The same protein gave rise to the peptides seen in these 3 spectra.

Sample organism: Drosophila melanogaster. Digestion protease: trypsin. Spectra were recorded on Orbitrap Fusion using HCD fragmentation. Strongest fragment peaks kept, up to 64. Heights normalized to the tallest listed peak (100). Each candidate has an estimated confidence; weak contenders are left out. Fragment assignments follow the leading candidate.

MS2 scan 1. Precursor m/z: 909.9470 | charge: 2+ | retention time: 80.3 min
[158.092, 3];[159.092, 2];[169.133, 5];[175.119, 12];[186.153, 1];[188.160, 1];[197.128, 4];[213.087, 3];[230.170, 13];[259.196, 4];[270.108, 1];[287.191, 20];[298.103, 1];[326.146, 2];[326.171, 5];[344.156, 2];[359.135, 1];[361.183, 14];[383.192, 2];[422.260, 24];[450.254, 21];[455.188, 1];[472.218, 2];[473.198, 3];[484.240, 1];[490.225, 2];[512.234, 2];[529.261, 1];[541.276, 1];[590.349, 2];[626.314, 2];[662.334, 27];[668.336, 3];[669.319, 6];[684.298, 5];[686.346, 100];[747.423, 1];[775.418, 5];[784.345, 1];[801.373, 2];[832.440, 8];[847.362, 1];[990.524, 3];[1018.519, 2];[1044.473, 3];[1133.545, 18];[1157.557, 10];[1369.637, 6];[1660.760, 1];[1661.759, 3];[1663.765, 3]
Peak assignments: 158.09 y1-NH3; 159.09 immonium W; 169.13 PV-CO internal; 175.12 y1; 197.13 PV internal; 213.09 PD internal; 230.17 whole tag; 259.20 a1; 287.19 b1; 326.17 PDL internal; 344.16 y3-NH3; 359.14 GWD internal; 361.18 y3; 383.19 PDLG internal; 422.26 a2; 450.25 b2; 472.22 y4-H2O; 473.20 y4-NH3; 490.23 y4; 512.23 PVEGE internal; 662.33 b4; 668.34 y6-H2O; 669.32 y6-NH3; 684.30 PDLGWD internal; 686.35 y6; 747.42 a5; 775.42 b5; 784.35 y7-NH3; 801.37 y7; 832.44 b6; 990.52 a7; 1018.52 b7; 1044.47 y9; 1133.55 b8; 1157.56 y10; 1369.64 y12
Peptide: (+229.16)-GYPDLGWDPVEGER (prob. 0.99)

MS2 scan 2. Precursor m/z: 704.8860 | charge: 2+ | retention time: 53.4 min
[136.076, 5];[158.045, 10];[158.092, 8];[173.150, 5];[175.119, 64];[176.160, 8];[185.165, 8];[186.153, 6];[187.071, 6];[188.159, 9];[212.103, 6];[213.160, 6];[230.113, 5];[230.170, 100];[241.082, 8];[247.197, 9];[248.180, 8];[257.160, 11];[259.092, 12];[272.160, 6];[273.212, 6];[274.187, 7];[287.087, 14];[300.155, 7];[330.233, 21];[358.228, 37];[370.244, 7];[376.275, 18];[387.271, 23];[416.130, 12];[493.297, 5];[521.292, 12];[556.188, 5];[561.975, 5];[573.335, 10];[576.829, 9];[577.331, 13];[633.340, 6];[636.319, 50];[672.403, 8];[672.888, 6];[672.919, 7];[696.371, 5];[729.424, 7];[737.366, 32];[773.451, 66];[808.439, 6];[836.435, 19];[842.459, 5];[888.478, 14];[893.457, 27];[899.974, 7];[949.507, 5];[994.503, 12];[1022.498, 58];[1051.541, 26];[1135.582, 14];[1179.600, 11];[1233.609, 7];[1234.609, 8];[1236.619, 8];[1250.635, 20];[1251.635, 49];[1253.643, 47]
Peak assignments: 136.08 immonium Y; 158.09 y1-NH3; 175.12 y1; 185.17 LV-CO internal; 187.07 GE internal; 213.16 LV internal; 230.17 whole tag; 257.16 y2-NH3; 274.19 y2; 300.16 GEL internal; 330.23 a1; 358.23 b1; 370.24 y3-NH3; 387.27 y3; 493.30 a2; 521.29 b2; 573.34 y5; 636.32 b3; 672.40 y6; 696.37 precursor-NH3++; 737.37 b4; 773.45 y7; 808.44 a5; 836.44 b5; 888.48 y8; 893.46 b6; 994.50 a7; 1022.50 b7; 1051.54 y9; 1135.58 b8
Peptide: (+229.16)-QYDTVGELVR (prob. 0.99)

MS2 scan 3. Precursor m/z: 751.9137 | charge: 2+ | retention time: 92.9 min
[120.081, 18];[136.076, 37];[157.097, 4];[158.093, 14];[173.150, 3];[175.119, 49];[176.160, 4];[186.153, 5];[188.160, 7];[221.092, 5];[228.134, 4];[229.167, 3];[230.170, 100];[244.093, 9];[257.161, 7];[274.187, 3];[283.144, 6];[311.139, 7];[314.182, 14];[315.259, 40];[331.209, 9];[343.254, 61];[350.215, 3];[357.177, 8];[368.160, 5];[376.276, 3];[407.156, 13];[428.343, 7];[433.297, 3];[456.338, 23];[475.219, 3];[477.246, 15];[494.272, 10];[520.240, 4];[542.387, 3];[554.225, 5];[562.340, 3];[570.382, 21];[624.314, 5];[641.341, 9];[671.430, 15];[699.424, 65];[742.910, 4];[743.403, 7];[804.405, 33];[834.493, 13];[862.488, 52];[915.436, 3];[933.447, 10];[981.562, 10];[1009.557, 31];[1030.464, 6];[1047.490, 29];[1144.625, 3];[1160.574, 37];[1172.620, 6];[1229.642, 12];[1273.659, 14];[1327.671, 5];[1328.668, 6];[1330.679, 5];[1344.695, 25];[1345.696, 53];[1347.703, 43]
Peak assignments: 120.08 immonium F; 136.08 immonium Y; 157.10 GV internal; 158.09 y1-NH3; 175.12 y1; 221.09 YG internal; 228.13 IN internal; 230.17 whole tag; 244.09 NE internal; 257.16 y2-NH3; 274.19 y2; 283.14 YF-CO internal; 311.14 YF internal; 314.18 y3-NH3; 315.26 a1; 331.21 y3; 343.25 b1; 357.18 INE internal; 368.16 FYG internal; 407.16 NEY internal; 428.34 a2; 456.34 b2; 477.25 y4-NH3; 494.27 y4; 520.24 INEY internal; 542.39 a3; 554.23 NEYF internal; 570.38 b3; 624.31 y5-NH3; 641.34 y5; 671.43 a4; 699.42 b4; 742.91 precursor-H2O++; 743.40 precursor-NH3++; 804.41 y6; 834.49 a5; 862.49 b5; 915.44 y7-H2O; 933.45 y7; 981.56 a6; 1009.56 b6; 1030.46 y8-NH3; 1047.49 y8; 1144.63 a7; 1160.57 y9; 1172.62 b7; 1229.64 b8
Peptide: (+229.16)-LINEYFYGVR (prob. 0.99)

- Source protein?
  Ryanodine receptor (RyR, Q24498).